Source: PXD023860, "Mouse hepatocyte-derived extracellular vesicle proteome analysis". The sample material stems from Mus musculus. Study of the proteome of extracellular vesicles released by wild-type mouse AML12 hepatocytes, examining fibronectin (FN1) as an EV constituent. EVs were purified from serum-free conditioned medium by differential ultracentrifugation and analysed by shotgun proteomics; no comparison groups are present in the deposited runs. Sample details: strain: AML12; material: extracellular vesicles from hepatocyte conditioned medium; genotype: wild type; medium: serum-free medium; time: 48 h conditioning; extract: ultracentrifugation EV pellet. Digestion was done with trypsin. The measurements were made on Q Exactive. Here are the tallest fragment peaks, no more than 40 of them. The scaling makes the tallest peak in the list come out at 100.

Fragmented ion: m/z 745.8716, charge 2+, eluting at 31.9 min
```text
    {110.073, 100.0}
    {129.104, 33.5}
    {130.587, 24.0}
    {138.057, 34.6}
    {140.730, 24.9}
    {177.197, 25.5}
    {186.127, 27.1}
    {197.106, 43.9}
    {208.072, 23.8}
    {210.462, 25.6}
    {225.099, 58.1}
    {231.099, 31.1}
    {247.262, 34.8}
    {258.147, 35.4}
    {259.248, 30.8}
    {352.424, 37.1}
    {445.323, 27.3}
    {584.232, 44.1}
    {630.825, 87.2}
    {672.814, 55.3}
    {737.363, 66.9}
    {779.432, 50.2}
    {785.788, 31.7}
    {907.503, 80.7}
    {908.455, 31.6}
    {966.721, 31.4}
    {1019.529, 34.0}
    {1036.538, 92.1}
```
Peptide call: TESHEQTFRVEK - probable
Mods: none
Elemental formula: C63H99N19O23
Monoisotopic mass: 1489.7161 Da
Precursor mass error: +8.4 ppm
Explained intensity: 66%
Bonds covered: 5 of 11
Source protein: Factor VII-activating protease (Habp2, Q8K0D2)
Observed mass: 1489.729 Da
Ions assigned: 110.073 = imm(H), 1036.538 = y8, 630.825 = y10++, 907.503 = y7, 737.363 = prec-NH3++, 225.099 = int(SH), 672.814 = b11++, 779.432 = y6, 584.232 = b5, 197.106 = int(SH-CO), 258.147 = y2-H2O, 1019.529 = y8-NH3, 129.104 = y1-H2O, 231.099 = b2